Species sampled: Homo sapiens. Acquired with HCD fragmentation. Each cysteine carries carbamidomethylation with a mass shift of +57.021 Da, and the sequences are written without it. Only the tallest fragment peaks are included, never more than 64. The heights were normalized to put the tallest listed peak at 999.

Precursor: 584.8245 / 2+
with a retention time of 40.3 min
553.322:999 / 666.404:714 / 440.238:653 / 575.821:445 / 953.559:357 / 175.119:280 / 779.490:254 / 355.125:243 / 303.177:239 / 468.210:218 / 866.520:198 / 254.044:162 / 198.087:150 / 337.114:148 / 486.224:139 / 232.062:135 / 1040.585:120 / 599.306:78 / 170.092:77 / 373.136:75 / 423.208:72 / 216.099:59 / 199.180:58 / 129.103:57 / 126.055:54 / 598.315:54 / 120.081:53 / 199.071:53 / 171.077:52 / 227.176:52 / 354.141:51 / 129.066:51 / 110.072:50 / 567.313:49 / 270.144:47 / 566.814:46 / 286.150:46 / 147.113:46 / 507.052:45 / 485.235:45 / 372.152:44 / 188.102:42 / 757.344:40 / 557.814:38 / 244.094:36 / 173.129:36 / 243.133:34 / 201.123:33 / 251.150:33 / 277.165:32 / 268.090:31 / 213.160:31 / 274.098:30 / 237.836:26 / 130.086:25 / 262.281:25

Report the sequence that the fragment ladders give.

For precursor m/z 584.8245 and charge 2+: neutral mass 1167.634 Da.

y ladder, read from the C-terminal end, beginning with water plus a proton (19.018):
y1 175.119: +156.101 = R
y2 303.177: +128.058 = Q
y3 440.238: +137.061 = H
y4 553.322: +113.084 = L/I
y5 666.404: +113.082 = L/I
y6 779.490: +113.086 = L/I
y7 866.520: +87.030 = S
y8 953.559: +87.039 = S
y9 1040.585: +87.026 = S
From the end of the y ladder to the whole peptide (MH+): 128.06 = Q

We match the spectrum to QSSSLIIHQR, calculated mass 1167.636 Da. The masses do not tell L from I, so that choice is not read from the ladders.

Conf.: 99%
What each peak is: H immonium = 110.07, SL-CO internal = 173.13, y1 = 175.12, a2 = 188.10, b2-H2O = 198.09, b2-NH3 = 199.07, LI-CO internal = 199.18, SL internal = 201.12, b2 = 216.10, LI internal = 227.18, IH internal = 251.15, y2-NH3 = 286.15, y2 = 303.18, b4-H2O = 372.15, b4-NH3 = 373.14, y3-NH3 = 423.21, y3 = 440.24, b5-H2O = 485.24, b5-NH3 = 486.22, y4 = 553.32, parent-H2O++ = 575.82, b6-H2O = 598.32, b6-NH3 = 599.31, y5 = 666.40, y6 = 779.49, y7 = 866.52, y8 = 953.56, y9 = 1040.59